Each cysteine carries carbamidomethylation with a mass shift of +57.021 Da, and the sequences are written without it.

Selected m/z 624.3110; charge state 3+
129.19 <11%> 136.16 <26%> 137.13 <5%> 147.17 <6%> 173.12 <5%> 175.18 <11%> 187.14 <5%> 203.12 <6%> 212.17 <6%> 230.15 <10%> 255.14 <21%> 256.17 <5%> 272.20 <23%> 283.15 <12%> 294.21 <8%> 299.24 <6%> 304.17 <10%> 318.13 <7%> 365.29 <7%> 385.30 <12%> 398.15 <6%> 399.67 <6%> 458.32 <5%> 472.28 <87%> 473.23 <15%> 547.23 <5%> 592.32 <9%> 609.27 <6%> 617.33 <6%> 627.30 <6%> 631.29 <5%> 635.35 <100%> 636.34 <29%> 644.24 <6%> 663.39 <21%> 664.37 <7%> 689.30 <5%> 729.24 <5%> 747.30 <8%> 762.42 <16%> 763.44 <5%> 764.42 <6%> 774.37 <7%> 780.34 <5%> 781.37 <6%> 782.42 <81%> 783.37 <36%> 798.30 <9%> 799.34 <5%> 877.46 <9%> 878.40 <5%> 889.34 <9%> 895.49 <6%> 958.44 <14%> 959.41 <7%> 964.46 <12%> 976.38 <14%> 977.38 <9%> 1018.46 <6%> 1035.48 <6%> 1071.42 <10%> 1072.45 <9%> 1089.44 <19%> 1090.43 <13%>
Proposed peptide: TKLDNSDDSLFYSIPR (0.99)
Mods: none
Molecular formula: C82H127N21O29
Calculated monoisotopic mass: 1869.9109 Da
Share of listed intensity explained: 68%
Bond coverage: 11 of 15
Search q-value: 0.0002
Taxon: Trichodesmium erythraeum
Measured neutral mass: 1869.911 Da
Peak labels:
m/z 136.16: imm Y
m/z 175.18: y1+
m/z 212.17: b2-H2O+
m/z 230.15: b2+
m/z 255.14: y2-NH3+
m/z 272.20: y2+
m/z 318.13: y5++
m/z 385.30: y3+
m/z 458.32: b4+
m/z 472.28: y4+
m/z 473.23: y4+ iso1
m/z 617.33: y5-H2O+
m/z 631.29: a6+
m/z 635.35: y5+
m/z 636.34: y5+ iso1
m/z 764.42: y6-H2O+
m/z 774.37: b7+
m/z 782.42: y6+
m/z 783.37: y6+ iso1
m/z 877.46: y7-H2O+
m/z 878.40: y7-H2O+ iso1
m/z 889.34: b8+
m/z 895.49: y7+
m/z 958.44: b9-H2O+
m/z 976.38: b9+
m/z 977.38: b9+ iso1
m/z 1089.44: b10+
m/z 1090.43: b10+ iso1

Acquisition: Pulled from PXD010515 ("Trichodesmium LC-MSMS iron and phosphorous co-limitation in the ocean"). Species sampled: Trichodesmium erythraeum IMS101. Sample conditions: strain: IMS101. Cleavage enzyme: trypsin. Instrument used: Orbitrap Fusion. The fragment scans are low resolution (about ±0.5 m/z).